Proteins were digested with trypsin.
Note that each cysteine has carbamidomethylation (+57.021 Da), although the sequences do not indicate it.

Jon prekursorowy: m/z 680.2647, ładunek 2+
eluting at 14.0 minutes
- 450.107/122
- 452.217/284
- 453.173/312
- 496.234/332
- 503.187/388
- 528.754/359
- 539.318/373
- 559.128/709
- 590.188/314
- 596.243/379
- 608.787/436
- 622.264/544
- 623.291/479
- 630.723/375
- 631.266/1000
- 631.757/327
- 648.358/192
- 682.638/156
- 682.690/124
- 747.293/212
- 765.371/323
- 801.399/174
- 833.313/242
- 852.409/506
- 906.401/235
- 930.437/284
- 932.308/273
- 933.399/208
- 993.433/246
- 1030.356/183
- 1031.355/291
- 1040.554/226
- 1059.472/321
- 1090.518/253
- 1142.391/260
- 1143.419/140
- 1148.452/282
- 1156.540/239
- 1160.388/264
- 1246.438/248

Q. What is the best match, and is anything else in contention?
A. ISEVKDEEEDS(+79.97)
Probability: 0.99

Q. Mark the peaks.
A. {"559.128": "y4", "1030.356": "y8", "1246.438": "y10", "801.399": "b7", "930.437": "b8", "1059.472": "b9", "590.188": "y5-H3PO4", "833.313": "y7-H3PO4", "1142.391": "y9-NH3", "1148.452": "y10-H3PO4", "539.318": "b5-H2O", "631.266": "precursor-H3PO4++"}

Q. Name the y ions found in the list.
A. y4, y8 and y10.

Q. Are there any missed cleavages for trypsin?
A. 1, namely after K5.

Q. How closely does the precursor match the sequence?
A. Calculation gives m/z 680.2636, hence an error of +1.6 ppm.

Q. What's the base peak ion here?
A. The signal at m/z 631.266 corresponds to precursor-H3PO4++, namely the whole peptide after loss of phosphoric acid.